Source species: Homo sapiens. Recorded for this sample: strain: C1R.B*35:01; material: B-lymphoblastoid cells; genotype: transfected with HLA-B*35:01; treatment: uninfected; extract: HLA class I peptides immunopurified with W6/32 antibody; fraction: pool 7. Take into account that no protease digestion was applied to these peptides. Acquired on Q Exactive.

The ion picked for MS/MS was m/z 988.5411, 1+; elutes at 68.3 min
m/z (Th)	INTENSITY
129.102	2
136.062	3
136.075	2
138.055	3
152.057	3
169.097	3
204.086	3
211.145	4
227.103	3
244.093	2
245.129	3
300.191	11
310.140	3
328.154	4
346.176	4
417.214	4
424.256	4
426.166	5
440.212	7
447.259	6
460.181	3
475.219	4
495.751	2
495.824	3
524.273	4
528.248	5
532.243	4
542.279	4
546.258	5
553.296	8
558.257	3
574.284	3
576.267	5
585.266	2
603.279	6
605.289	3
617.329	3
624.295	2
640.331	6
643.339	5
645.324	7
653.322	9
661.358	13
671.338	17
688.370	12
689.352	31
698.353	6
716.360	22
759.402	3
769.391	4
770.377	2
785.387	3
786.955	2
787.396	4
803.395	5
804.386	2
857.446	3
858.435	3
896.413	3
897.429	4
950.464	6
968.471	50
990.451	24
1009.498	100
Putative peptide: LPETTFPAL
Est. probability: 0.99
Runners-up: none
Modified residues: none | Formula: C47H73N9O14 | Monoisotopic mass: 987.5277 Da | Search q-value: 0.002 | From protein: Synergin gamma (SYNRG, Q9UMZ2)
Fragment ions: 211.145 b2, 300.191 y3, 447.259 y4, 524.273 b5-H2O, 542.279 b5, 661.358 a6, 671.338 b6-H2O, 689.352 b6, 857.446 b8